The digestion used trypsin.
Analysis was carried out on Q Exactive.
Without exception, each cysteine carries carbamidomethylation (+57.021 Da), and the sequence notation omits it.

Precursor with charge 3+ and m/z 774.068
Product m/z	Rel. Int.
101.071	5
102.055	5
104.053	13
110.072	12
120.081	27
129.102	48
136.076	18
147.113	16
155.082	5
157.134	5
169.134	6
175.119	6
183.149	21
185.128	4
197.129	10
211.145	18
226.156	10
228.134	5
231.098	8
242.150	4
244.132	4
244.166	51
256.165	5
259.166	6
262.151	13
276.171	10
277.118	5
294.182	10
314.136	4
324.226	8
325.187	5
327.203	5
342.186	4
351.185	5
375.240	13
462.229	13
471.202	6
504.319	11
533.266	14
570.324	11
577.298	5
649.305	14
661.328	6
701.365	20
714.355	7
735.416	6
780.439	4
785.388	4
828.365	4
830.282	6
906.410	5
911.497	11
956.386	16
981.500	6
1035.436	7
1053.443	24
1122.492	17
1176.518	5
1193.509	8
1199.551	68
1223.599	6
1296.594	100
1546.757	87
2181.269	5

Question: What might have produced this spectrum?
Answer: DKVNIMPIIPPGMEAHGFEPK, 99%

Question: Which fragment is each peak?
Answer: y1+ (147.113) | y2+ (244.166) | y5+ (577.298) | y6+ (714.355) | y7+ (785.388) | y11+ (1199.551) | y12+ (1296.594) | b2+ (244.132) | b5+ (570.324) | b6+ (701.365) | b6++ (351.185) | b8+ (911.497) | y1-H2O+ (129.102) | y2-H2O+ (226.156) | b3-H2O+ (325.187) | b6-H2O++ (342.186) | int PG (155.082) | int PI-CO (183.149) | int PI (211.145) | int NI (228.134) | int PII (324.226) | int VNI (327.203) | immonium E (102.055) | immonium M (104.053) | immonium H (110.072) | immonium F (120.081)
Another precursor seems to contribute: FEM(ox)AYNGIAIASENMQAAESR (3+, m/z 773.68): y1+ (175.119) | y2+ (262.151) | b2+ (277.118) | y4+ (462.229) | y5+ (533.266) | y6+ (661.328) | y8+ (906.410)